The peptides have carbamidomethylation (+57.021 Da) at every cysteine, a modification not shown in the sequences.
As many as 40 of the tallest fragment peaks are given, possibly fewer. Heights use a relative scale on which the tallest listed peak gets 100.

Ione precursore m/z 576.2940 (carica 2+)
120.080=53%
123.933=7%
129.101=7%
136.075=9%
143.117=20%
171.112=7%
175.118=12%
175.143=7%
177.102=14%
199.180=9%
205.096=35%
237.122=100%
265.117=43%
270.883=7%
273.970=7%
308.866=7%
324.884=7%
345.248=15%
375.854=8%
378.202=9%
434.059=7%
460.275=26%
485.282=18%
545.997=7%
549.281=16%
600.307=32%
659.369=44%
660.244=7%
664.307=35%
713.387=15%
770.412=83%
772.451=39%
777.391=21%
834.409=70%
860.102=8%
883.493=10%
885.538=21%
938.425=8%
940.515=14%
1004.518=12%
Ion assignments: 770.412 y7-CH4SO+, 834.409 y7+, 120.080 F immonium, 205.096 b2+, 664.307 y5+, 600.307 y5-CH4SO+, 777.391 y6+, 485.282 y4-CH4SO+, 549.281 y4+, 940.515 y9-CH4SO+, 177.102 a2+, 1004.518 y9+, 175.118 y1+, 883.493 y8-CH4SO+
Call: FGLGLDNM(+15.99)LR
Probability: 0.99
PTMs: oxidation on M8 | Formula: C50H82N14O15S | Calculated monoisotopic mass: 1150.5805 Da | Mass error: -6.1 ppm | Explained intensity: 48% | From protein: Uridine phosphorylase (Fjoh_2837, A5FG12) | Residues: 133-142 | Measured neutral mass: 1150.573 Da | Stretches of unproven order: N7-L9

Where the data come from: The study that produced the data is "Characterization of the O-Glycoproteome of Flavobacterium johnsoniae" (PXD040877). The specimen is from Flavobacterium johnsoniae UW101. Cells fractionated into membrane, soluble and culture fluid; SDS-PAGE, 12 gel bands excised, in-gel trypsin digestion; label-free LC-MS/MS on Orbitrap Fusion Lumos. Experimental condition: strain: UW101; material: soluble fraction; extract: SDS-PAGE gel bands, trypsin digest. Proteolysis: trypsin. Instrument | Orbitrap Fusion Lumos.